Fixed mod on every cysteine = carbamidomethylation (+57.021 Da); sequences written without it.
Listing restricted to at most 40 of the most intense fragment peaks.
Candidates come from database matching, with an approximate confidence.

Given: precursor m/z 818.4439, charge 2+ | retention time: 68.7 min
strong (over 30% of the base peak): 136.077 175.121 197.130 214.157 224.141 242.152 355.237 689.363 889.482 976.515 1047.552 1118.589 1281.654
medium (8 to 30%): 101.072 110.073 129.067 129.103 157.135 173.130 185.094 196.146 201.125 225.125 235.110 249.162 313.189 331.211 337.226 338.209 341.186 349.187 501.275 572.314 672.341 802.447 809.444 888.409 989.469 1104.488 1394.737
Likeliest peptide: unidentified
Measured neutral mass: 1634.873 Da

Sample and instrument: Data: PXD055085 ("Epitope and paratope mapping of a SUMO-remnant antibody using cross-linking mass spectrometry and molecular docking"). Organism of origin: Oryctolagus sp. 'Rabbit_OD'. The study characterises a rabbit SUMO-remnant antibody that enriches peptides carrying the NQTGG remnant. It uses de novo sequencing of the antibody after digestion with different proteases, and cross-linking of the antibody with NQTGG-containing peptides, to map the paratope and key residues in the complementarity-determining regions. The sample: material: purified SUMO-remnant antibody; treatment: cross-linked with NQTGG peptide (DSS). Protease: trypsin.